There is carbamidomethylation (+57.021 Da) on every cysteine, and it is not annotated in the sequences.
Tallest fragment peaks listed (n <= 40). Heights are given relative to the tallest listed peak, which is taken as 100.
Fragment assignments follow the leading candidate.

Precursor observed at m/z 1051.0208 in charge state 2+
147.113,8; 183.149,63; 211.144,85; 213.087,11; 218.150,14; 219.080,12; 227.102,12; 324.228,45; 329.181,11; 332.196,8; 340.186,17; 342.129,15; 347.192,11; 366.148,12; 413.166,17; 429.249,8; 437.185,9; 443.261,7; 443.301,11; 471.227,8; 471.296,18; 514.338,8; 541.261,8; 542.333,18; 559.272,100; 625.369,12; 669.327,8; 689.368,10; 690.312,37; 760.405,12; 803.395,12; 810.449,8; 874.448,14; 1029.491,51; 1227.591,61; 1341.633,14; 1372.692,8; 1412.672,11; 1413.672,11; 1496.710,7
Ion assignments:
mz,ion
147.113,y1
183.149,a2
211.144,b2
213.087,internal-PD
218.150,y2
219.080,internal-AM(ox)
227.102,internal-PE
324.228,b3
329.181,y3-H2O
332.196,internal-IFA
340.186,internal-PEI
342.129,internal-PDE
347.192,y3
366.148,internal-FAM(ox)
413.166,internal-PDEA
437.185,internal-FAM(ox)A
443.301,a4
471.227,internal-PEIM
471.296,b4
514.338,a5
541.261,y5-H2O
542.333,b5
559.272,y5
625.369,b6-CH4SO
669.327,internal-PTPEIM
689.368,b6
690.312,y6
760.405,b7
803.395,y7
810.449,b8-CH4SO
874.448,b8
1029.491,y9
1227.591,y11
1341.633,y12
1412.672,y13
1413.672,y13 isotope
Candidates, best first:
#1 PIIFAM(ox)ANPTPEIMPDEAK: 99%
Modified residues: oxidation on M6
Mass error: -0.0 ppm
Bonds covered: 14 of 18
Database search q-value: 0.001
Specificity: one end was not made by the enzyme

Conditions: Cells separated from substrate by centrifugation, bead-beating lysis, SDS-PAGE with each lane cut into 16 slices, in-gel trypsin digestion, C18 desalting; nanoLC-MS/MS on Q Exactive, 90 min gradient, data-dependent top-10, label-free quantification. Sample details: organism: SEM1b microbial consortium (Ruminiclostridium thermocellum, Coprothermobacter proteolyticus, Methanothermobacter thermautotrophicus and others); material: cells from culture; medium: spruce cellulose medium; time: 18 h. Digestion enzyme: trypsin. Run on Q Exactive, fragmented with HCD.